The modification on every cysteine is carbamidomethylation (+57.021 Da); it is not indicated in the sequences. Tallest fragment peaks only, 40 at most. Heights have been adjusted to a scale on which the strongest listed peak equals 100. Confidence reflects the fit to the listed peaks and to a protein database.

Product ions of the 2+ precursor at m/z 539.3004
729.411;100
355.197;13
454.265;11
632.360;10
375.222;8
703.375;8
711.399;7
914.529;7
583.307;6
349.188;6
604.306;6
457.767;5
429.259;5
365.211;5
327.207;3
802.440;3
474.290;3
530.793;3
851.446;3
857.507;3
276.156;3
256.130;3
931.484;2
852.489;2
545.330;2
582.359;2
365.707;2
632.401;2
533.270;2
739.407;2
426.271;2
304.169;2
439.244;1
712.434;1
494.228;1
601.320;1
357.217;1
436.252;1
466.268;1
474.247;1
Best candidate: YGKPSAVVEK
How sure: 99%
Mods: none; Theoretical neutral mass: 1076.5866 Da; Mass error: -0.3 ppm; Share of listed intensity explained: 87%; Backbone bonds with an ion: 9 of 9
Peak annotations:
256.130	int. PSA
276.156	y2
349.188	b3
355.197	int. PSAV
357.217	y3-H2O
365.211	y7²⁺
375.222	y3
429.259	y8²⁺
454.265	int. PSAVV
457.767	y9²⁺
474.290	y4
533.270	b5
545.330	y5
583.307	int. PSAVVE
604.306	b6
632.360	y6
703.375	b7
711.399	y7-H2O
729.411	y7
802.440	b8
857.507	y8
914.529	y9
931.484	b9

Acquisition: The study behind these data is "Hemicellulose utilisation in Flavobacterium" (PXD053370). The sample material stems from Flavobacterium sp. F52. Recorded for this sample: strain: DSM2064 (UW101); material: whole cells; medium: minimal A medium with xyloglucan. Proteins were subjected to digestion with trypsin. For these measurements the instrument was Orbitrap Fusion.